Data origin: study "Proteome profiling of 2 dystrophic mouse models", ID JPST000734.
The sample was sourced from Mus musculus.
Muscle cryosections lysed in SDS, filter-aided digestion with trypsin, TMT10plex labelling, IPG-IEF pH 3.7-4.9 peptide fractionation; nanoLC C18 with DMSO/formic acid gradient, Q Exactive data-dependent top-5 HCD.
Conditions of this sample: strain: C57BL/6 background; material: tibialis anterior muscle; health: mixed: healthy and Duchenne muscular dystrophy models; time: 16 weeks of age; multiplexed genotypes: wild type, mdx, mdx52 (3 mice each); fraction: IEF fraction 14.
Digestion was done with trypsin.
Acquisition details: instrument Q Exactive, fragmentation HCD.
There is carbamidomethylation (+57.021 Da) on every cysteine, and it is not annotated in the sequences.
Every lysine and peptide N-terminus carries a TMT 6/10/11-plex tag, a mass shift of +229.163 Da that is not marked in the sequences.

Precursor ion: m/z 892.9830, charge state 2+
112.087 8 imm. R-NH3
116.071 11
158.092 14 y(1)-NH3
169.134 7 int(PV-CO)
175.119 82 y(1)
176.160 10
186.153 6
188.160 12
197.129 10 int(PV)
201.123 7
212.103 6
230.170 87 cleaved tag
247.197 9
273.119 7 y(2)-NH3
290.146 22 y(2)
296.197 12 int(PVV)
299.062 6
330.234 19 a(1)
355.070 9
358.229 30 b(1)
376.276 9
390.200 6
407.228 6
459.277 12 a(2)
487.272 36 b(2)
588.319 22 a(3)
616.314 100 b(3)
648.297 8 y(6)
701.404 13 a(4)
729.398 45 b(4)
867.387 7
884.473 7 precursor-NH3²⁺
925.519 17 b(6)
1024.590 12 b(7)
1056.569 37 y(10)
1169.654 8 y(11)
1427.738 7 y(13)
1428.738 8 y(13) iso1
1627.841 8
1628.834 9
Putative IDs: {"QEEIPVVIAASEDR": 0.99}
Mods: only the fixed ones; Formula: C74[13C]4H130N19[15N]O27; Calculated monoisotopic mass: 1783.9519 Da; Intensity explained: 84%; Bond coverage: 9 of 13; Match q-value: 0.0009; Taxon: Mus musculus; Observed mass: 1783.951 Da